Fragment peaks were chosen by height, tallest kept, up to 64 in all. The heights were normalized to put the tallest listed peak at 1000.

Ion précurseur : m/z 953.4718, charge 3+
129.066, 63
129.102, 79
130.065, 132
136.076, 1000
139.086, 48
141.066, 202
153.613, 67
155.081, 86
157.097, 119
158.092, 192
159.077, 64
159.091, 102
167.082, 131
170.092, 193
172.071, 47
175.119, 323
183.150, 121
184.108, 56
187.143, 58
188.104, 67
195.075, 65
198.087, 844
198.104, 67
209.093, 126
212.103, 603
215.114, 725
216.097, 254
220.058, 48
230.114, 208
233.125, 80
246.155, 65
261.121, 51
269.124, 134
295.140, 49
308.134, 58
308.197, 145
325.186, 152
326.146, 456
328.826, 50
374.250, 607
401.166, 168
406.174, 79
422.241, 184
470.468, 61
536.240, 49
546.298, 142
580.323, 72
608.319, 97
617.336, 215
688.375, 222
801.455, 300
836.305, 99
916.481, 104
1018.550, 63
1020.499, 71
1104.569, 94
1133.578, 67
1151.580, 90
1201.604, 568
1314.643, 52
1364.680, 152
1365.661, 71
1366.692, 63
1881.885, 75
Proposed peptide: GGTQPPLNWSQGGTIYPSTDLAAGDKAR
Certainty: fairly high
Monoisotopic mass: 2857.3995 Da; Backbone bonds with an ion: 12 of 27; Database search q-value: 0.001; Order not shown by the fragments: G1-T3, Q4-I15, S18-T19, G24-D25
What each peak is: 129.066 [int. AG], 136.076 [immonium Y], 141.066 [int. GT-H2O], 158.092 [y1-NH3+], 159.077 [int. GT], 159.091 [immonium W], 175.119 [y1+], 188.104 [a3+], 198.087 [b3-H2O+], 212.103 [int. TQ-H2O], 216.097 [b3+], 230.114 [int. TQ], 246.155 [y2+], 261.121 [int. YP], 308.197 [int. PPL], 325.186 [int. PLN], 326.146 [b4-H2O+], 374.250 [y3+], 401.166 [int. PSTD], 422.241 [int. PPLN], 546.298 [y5+], 608.319 [int. PPLNW], 617.336 [y6+], 688.375 [y7+], 801.455 [y8+], 916.481 [y9+], 1104.569 [y11+], 1201.604 [y12+], 1364.680 [y13+]

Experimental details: The study covers Aeromonas bestiarum and Aeromonas rivuli. Experimental condition: strain: DSM 13956; material: culture supernatant (secretome); medium: M9 minimal medium with amorphous chitin 0.5 g/L. The proteins were cleaved with trypsin. How were the spectra acquired? On Q Exactive HF, using HCD.